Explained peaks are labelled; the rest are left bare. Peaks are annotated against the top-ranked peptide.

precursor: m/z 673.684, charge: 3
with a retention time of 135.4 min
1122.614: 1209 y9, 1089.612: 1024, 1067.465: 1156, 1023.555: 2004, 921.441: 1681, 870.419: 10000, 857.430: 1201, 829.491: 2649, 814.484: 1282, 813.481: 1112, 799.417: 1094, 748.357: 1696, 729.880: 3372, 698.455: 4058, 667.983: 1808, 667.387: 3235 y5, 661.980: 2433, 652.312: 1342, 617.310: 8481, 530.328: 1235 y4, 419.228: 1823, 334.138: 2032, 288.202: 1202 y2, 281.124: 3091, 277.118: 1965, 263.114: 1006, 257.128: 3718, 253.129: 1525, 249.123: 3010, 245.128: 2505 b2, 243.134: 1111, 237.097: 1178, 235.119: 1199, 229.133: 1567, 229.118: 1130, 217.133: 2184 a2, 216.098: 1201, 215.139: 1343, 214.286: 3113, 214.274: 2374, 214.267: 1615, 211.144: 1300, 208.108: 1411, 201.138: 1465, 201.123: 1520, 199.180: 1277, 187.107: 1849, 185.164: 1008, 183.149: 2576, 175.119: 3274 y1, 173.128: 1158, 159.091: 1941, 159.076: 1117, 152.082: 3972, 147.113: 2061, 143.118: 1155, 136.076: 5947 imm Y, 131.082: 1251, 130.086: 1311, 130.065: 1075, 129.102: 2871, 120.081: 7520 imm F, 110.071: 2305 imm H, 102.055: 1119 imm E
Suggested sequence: FPLYGM[+15.9949]ATIDNIHLELR [high, 90%]
Modified residues: oxidation on M6
Chemical formula: C92H143N23O26S
Calculated monoisotopic mass: 2018.0295 Da
Stretches of unproven order: F1-P2, L3-T8, I9-I12, L14-E15

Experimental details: Sample details: organism: microbial mat metagenome (Epsilon- and Gammaproteobacteria); material: filamentous microbial biofilm; setting: shallow-water marine gas vent, about 3 m depth; extract: total protein, Laemmli buffer and urea, in-gel trypsin digest; method: label-free nanoLC-MS/MS, C18, Q Exactive HF, data-dependent acquisition. The digest was prepared with trypsin.